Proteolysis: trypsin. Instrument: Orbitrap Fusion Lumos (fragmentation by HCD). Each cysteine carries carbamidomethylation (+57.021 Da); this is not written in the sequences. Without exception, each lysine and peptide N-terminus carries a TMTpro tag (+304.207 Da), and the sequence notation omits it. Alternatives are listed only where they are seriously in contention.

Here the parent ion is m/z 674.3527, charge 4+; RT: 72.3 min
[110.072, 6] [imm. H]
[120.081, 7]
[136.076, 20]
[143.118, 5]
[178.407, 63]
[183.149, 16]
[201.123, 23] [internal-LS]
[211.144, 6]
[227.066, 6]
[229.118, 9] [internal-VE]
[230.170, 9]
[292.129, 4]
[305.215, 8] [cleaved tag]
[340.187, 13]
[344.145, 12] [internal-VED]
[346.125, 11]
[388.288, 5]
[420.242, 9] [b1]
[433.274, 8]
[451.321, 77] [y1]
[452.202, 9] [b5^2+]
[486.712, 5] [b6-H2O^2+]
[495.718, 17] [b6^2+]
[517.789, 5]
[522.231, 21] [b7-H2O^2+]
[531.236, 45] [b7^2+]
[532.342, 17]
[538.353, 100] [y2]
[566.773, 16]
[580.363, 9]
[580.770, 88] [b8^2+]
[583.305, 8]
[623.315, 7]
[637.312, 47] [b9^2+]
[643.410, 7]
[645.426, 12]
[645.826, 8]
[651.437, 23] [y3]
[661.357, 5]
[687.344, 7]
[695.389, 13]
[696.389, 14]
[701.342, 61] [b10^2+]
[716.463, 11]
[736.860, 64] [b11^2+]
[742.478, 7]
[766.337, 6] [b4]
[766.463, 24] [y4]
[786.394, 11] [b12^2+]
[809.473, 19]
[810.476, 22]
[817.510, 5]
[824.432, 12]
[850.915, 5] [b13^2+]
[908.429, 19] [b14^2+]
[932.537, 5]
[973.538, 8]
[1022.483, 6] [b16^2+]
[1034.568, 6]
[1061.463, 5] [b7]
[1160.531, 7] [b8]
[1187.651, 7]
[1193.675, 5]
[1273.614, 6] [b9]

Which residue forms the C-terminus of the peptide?
K, lysine.

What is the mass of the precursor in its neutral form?
Evaluating 4 × (m/z − 1.00728) gives 2693.382 Da.

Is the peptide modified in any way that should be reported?
Yes, modified as follows: deamidation on N1.

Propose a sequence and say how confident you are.
N(deam)GECHSAVIQAVEDLDLSK
Confidence: very strong, 99%

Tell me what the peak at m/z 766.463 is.
The ion y4 accounts for m/z 766.463: the last 4 residues (DLSK), charge 1+.

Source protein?
Small subunit processome component 20 homolog (UTP20, O75691), residues 1069 to 1087.